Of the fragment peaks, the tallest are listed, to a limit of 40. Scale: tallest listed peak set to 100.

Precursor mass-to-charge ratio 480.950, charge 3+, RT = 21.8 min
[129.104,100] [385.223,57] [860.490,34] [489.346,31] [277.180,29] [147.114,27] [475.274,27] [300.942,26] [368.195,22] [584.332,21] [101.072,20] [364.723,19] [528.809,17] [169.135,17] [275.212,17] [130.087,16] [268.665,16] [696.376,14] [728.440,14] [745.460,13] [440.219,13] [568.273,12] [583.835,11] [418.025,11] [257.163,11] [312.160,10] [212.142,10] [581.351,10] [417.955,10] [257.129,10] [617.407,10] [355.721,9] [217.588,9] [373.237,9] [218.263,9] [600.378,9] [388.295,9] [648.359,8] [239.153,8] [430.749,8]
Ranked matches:
1. KQQPVDQQTLKK 99%
Mods: none | Formula: C62H109N19O20 | Explained intensity: 78% | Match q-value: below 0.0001 | Protein match: Polysaccharide biosynthesis protein (KII88_04485, A0AB35FZ21) | Residues: 43-54 | Taxon: Leuconostoc gelidum | Neutral mass: 1439.828 Da | Order not shown by the fragments: K1-Q2, P4-V5
Ion assignments: 129.104 [y1-H2O]; 385.223 [b3]; 860.490 [y7]; 489.346 [y4]; 147.114 [y1]; 475.274 [precursor-NH3+++]; 368.195 [b3-NH3]; 584.332 [y10-NH3++]; 101.072 [imm Q]; 364.723 [y6-NH3++]; 528.809 [y9++]; 275.212 [y2]; 130.087 [y1-NH3]; 696.376 [b6]; 728.440 [y6-NH3]; 745.460 [y6]; 440.219 [internal-QPVD]; 583.835 [y10-H2O++]; 257.163 [b2]; 312.160 [internal-PVD]; 581.351 [b5]; 257.129 [internal-QQ]; 617.407 [y5]; 373.237 [y6++]; 600.378 [y5-NH3]; 388.295 [y3]; 648.359 [y11-NH3++]; 239.153 [b2-H2O]; 430.749 [y7++]

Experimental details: Experimental condition: material: bacterial cells; medium: meat simulation medium; time: exponential growth phase. The proteins were cleaved with trypsin. How were the spectra acquired? On Q Exactive HF-X, using HCD.